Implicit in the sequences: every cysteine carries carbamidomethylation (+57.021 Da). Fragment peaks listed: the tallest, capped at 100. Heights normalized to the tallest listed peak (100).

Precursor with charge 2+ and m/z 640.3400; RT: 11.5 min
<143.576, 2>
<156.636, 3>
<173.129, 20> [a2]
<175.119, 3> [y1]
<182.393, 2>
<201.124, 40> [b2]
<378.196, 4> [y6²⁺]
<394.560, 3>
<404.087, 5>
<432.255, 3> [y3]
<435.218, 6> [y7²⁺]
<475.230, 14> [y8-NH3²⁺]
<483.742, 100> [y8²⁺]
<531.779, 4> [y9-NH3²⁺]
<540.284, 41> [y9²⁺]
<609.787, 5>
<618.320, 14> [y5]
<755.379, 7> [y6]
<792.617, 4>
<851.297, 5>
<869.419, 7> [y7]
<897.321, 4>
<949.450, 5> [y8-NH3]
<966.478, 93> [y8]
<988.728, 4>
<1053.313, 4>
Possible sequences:
* SIIPNHADKER: 0.99
Modifications: none | Elemental formula: C54H90N18O18 | Calculated mass: 1278.6680 Da | Precursor error: -2.0 ppm | Protein: Dual specificity protein phosphatase 7 (DUSP7, Q16829) | Location: 113-123 | Precursor neutral mass: 1278.665 Da | Stretches of unproven order: S1-I2, A7-D8, K9-E10

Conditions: The sample originates from Homo sapiens. Proteolysis was carried out with trypsin. Acquired with HCD fragmentation.